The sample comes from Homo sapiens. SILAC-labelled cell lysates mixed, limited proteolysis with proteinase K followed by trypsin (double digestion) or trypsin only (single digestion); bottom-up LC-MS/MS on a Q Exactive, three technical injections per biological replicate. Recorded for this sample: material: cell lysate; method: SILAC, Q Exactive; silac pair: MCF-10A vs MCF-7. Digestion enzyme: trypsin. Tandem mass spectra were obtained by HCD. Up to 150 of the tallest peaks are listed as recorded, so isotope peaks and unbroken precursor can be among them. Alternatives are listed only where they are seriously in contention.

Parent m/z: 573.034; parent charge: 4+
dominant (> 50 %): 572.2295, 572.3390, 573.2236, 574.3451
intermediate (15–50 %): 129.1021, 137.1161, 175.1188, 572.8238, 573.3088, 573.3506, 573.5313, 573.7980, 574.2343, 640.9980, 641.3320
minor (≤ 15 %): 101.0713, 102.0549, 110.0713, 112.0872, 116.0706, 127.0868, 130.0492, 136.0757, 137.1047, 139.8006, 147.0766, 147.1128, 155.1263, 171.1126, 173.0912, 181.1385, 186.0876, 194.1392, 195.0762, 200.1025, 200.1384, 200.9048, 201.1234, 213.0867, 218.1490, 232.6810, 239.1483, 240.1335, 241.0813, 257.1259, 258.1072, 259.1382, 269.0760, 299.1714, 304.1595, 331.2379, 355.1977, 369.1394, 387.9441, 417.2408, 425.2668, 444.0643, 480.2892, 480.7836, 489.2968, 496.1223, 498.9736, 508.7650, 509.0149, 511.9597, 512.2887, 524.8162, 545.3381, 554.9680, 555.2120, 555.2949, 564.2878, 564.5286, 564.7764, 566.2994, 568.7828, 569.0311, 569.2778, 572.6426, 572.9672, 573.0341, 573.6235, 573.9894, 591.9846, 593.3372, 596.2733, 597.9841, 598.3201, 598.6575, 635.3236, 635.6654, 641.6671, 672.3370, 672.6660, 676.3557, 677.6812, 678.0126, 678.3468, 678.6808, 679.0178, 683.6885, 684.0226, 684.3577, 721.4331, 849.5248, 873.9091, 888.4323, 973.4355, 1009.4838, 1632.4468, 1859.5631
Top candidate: (pyro)-QEQEEEGRKRYEAQKLER
Assignment confidence: near certain, 99%
Modifications: cyclisation to pyroglutamate on the N-terminus; Elemental formula: C95H153N31O35; Monoisotopic mass: 2288.1145 Da; Intensity explained: 22%; From protein: Cytosolic acyl coenzyme A thioester hydrolase (ACOT7, O00154); Residues: 184-201; Observed mass: 2288.107 Da
Fragment assignments: y1 175.1188, y2 304.1595, y3 417.2408, y4 545.3381, y12+++ 511.9597, y13+++ 554.9680, y14+++ 597.9841, y15+++ 640.9980, y16+++ 683.6885, b2 241.0813, b3 369.1394, a2 213.0867, parent-NH3++++ 568.7828, parent++++ 573.0341, immonium Q 101.0713, immonium E 102.0549, immonium R-NH3 112.0872, immonium Y 136.0757, parent-NH3++++ 13C 569.0311, parent-NH3++++ 13C2 569.2778, y14+++ 13C 598.3201, y14+++ 13C2 598.6575, y15+++ 13C 641.3320, y15+++ 13C2 641.6671, y16+++ 13C 684.0226, y16+++ 13C2 684.3577